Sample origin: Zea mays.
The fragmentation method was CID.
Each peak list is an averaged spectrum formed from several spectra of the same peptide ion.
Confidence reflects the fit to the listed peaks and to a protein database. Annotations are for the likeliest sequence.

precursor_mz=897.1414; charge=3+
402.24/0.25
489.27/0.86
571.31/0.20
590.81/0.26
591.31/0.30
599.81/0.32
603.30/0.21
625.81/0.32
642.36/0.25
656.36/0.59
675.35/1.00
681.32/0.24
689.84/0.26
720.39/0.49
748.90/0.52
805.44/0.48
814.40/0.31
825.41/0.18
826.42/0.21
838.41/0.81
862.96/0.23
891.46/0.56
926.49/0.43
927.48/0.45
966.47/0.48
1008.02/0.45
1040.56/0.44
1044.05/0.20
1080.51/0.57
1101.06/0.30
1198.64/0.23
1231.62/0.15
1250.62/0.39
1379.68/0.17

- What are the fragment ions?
  402.24 y3 +NIR, 489.27 y4 +S, 675.35 y5 +W, 838.41 y6 +Y, 966.47 y7 +Q, 1080.51 y8 +N, 1250.62 y10 +GL, 625.81 y10²⁺, 689.84 y11²⁺ +Q, 825.41 y14²⁺ +TGI, 1044.05 y18²⁺, 1231.62 y21²⁺ +PYD, 603.30 b5, 814.40 b7 +PN, 927.48 b8 +L, 1040.56 b9 +I, 571.31 b10²⁺ +T, 1198.64 b11 +G, 599.81 b11²⁺, 656.36 b12²⁺ +I, 720.39 b13²⁺ +Q, 748.90 b14²⁺ +G, 805.44 b15²⁺ +L, 926.49 b17²⁺ +NQ, 1008.02 b18²⁺ +Y, 1101.06 b19²⁺ +W, 681.32 y11-NH3²⁺, 590.81 b11-H2O²⁺, 591.31 b11-NH3²⁺, 891.46 p-NH3³⁺

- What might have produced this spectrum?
  * KVPYDPNLITGIQGLNQYWSNIR, 99%

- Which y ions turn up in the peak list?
  y3, y4, y5, y6, y7, y8, y10, y11, y14, y18 and y21.

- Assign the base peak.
  It is y5 at m/z 675.35: the last 5 residues (WSNIR), charge 1+.

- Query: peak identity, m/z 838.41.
  Identity of m/z 838.41: y6 - the last 6 residues (YWSNIR), charge 1+.

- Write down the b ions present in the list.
  b5, b7, b8, b9, b10, b11, b12, b13, b14, b15, b17, b18 and b19.